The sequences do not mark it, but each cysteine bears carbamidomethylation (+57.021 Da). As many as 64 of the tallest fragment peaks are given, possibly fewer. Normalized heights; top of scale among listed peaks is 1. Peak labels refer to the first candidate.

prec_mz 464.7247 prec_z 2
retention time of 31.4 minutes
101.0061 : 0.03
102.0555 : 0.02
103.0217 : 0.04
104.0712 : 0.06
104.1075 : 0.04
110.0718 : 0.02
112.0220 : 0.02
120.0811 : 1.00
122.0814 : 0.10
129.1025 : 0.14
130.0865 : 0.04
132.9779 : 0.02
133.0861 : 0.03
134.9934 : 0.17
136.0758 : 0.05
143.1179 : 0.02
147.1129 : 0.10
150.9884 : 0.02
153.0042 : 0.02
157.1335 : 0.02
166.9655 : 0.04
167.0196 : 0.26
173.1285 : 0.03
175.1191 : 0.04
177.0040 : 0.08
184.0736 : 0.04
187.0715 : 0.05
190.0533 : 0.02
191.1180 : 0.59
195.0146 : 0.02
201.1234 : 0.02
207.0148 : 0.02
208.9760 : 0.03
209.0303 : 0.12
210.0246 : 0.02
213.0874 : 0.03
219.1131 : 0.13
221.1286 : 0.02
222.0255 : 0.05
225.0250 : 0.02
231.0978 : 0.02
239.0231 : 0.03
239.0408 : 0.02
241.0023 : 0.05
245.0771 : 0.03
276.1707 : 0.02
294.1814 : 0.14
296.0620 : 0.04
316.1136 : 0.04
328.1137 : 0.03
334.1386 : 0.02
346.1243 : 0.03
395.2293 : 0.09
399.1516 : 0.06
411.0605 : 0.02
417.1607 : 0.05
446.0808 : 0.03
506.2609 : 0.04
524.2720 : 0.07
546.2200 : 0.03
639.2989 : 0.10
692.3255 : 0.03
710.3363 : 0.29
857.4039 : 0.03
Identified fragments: 147.11 = y1; 294.18 = y2; 395.23 = y3; 524.27 = y4; 639.30 = y5; 710.34 = y6; 857.40 = y7; 219.11 = b2; 129.10 = y1-H2O; 130.09 = y1-NH3; 276.17 = y2-H2O; 506.26 = y4-H2O; 692.33 = y6-H2O; 191.12 = a2; 187.07 = AD internal; 213.09 = ET-H2O internal; 231.10 = ET internal; 245.08 = DE internal; 316.11 = ADE internal; 328.11 = DET-H2O internal; 334.14 = FAD internal; 346.12 = DET internal; 417.16 = ADET internal; 102.06 = Imm-E; 120.08 = Imm-F
Peptide matches:
1. AFADETFK - 0.99
Formula: C43H61N9O14 | Bonds covered: 7 of 7 | Neutral mass: 927.435 Da | Order not shown by the fragments: none

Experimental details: The sample was obtained from Macrostomum lignano. The peptides result from digestion with trypsin. Run on Q Exactive, fragmented with HCD.